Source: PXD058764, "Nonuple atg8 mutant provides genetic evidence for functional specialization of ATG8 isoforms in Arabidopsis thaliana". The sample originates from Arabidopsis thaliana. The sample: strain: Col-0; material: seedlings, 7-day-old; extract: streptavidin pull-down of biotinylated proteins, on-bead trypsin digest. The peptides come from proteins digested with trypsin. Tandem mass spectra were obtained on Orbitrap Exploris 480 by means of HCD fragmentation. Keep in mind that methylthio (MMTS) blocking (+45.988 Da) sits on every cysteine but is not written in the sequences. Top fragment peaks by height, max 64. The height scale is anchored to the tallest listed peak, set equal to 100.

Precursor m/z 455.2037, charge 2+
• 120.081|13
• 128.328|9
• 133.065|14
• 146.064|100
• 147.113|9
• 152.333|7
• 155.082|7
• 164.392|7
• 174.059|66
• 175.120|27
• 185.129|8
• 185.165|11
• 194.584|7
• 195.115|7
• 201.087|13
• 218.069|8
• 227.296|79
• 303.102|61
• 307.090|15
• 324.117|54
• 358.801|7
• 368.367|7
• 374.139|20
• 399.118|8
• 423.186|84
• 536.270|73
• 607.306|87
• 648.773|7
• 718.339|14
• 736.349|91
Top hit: (+42.01)-MEALVCR
Chance of being right: 99%
Close rivals: none
Modified residues: acetylation on the N-terminus
Elemental formula: C36H64N10O11S3
Share of listed intensity explained: 78%
Cleavages seen: 6 of 6
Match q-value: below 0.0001
Residues whose order the peaks leave open: none
Fragment assignments:
• 120.081|13 ?
• 128.328|9 ?
• 133.065|14 ?
• 146.064|100 a1
• 147.113|9 ?
• 152.333|7 ?
• 155.082|7 ?
• 164.392|7 ?
• 174.059|66 b1
• 175.120|27 y1
• 185.129|8 internal AL
• 185.165|11 ?
• 194.584|7 ?
• 195.115|7 ?
• 201.087|13 internal EA
• 218.069|8 ?
• 227.296|79 ?
• 303.102|61 b2
• 307.090|15 y2-NH3
• 324.117|54 y2
• 358.801|7 ?
• 368.367|7 ?
• 374.139|20 b3
• 399.118|8 ?
• 423.186|84 y3
• 536.270|73 y4
• 607.306|87 y5
• 648.773|7 ?
• 718.339|14 y6-H2O
• 736.349|91 y6